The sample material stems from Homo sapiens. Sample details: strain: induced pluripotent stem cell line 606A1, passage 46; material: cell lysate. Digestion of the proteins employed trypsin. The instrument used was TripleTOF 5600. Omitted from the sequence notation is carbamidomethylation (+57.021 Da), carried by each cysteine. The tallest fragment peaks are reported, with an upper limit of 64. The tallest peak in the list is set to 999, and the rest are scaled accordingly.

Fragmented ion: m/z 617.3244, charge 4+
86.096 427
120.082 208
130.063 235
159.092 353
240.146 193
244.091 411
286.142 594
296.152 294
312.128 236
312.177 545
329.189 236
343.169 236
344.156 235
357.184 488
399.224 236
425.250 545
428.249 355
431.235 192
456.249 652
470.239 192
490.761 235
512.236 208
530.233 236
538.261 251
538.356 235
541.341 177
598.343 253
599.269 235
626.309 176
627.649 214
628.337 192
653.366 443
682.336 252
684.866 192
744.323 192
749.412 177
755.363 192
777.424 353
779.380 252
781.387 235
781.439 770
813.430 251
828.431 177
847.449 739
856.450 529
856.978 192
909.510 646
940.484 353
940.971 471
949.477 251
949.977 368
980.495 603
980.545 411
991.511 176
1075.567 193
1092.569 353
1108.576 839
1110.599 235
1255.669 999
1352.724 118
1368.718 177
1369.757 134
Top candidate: LGDAVIWGTGQLFQAQQDLLHR
Match probability: 0.99
Modifications: none; Precursor error: -5.3 ppm; Intensity explained: 58%; Backbone bonds with an ion: 15 of 21; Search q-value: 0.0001; Protein match: Nuclear pore complex protein Nup160 (NUP160, Q12769); Order not shown by the fragments: L1-D3, G8-T9, G10-Q11, H21-R22
Identified fragments:
312.177,y2
538.356,y4
653.366,y5
781.439,y6
909.510,y7
980.545,y8
490.761,y8++
1108.576,y9
1255.669,y10
628.337,y10++
1368.718,y11
684.866,y11++
777.424,y13++
856.450,y15++
949.477,y16++
286.142,b3
357.184,b4
456.249,b5
847.449,y15-H2O++
940.484,y16-H2O++
940.971,y16-NH3++
344.156,internal-GTGQ
399.224,internal-DAVI
86.096,imm. L/I
120.082,imm. F
159.092,imm. W
949.977,y16++ M+1